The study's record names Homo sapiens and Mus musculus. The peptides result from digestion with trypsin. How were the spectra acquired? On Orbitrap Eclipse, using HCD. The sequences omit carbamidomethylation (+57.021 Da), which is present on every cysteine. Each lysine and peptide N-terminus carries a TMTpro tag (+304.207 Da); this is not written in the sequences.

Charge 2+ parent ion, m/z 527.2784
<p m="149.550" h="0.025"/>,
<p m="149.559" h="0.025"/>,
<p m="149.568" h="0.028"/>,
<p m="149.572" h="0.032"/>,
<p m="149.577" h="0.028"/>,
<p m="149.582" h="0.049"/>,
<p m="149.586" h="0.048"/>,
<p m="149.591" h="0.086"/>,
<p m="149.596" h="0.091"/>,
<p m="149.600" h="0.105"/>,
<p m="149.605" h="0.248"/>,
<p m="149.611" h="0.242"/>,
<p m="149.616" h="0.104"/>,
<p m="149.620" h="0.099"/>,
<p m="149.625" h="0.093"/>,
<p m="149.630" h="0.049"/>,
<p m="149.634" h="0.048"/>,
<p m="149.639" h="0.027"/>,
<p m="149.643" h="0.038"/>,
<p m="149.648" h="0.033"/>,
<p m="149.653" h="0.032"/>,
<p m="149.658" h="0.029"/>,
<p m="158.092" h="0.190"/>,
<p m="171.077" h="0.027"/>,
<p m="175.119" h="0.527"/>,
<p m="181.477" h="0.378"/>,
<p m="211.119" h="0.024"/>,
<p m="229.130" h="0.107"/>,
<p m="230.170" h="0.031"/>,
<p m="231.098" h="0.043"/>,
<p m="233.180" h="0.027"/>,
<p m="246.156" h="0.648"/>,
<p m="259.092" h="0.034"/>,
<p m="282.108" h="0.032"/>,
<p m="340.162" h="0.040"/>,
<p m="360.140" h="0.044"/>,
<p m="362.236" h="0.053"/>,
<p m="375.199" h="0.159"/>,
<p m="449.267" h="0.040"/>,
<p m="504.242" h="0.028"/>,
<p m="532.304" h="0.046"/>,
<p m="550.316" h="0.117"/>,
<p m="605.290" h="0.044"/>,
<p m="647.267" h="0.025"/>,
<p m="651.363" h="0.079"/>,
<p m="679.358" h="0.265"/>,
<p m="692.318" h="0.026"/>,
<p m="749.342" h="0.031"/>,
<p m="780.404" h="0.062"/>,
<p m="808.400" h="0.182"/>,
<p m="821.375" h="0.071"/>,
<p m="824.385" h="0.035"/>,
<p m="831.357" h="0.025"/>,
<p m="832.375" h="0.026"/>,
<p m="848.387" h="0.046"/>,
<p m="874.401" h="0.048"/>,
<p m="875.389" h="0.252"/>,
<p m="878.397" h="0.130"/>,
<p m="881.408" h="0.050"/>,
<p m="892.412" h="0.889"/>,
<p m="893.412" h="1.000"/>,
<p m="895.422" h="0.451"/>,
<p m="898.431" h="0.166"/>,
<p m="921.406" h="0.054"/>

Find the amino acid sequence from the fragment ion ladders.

A neutral mass of 1052.542 Da follows from the precursor at m/z 527.2784 with charge 2+.

The y series is read from the C-terminus and starts from water plus a proton (19.018):
y1 175.119: +156.101 = R
y2 246.156: +71.037 = A
y3 375.199: +129.043 = E
y4 504.242: +129.043 = E
y5 605.290: +101.048 = T
y6 692.318: +87.028 = S
Whole peptide (MH+) minus the last y ion: 361.23 = G with the terminal +304.21

Take a proton (1.007) as the start and read the b series from the N-terminus:
b1 362.236: +361.229 = G with the terminal +304.21
b2 449.267: +87.031 = S
b3 550.316: +101.049 = T
b4 679.358: +129.042 = E
b5 808.400: +129.042 = E
MH+ - H2O - last b ion: 227.14 = a gap that fits A + R, or L/I + N, or Q + V (order open)

GSTEEAR is the matched peptide, and its calculated mass is 1052.542 Da.

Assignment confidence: 99%
Marked peaks: 175.12: y1+ | 246.16: y2+ | 375.20: y3+ | 504.24: y4+ | 605.29: y5+ | 692.32: y6+ | 362.24: b1+ | 449.27: b2+ | 550.32: b3+ | 679.36: b4+ | 808.40: b5+ | 158.09: y1-NH3+ | 229.13: y2-NH3+ | 532.30: b3-H2O+ | 651.36: a4+ | 780.40: a5+ | 360.14: internal TEE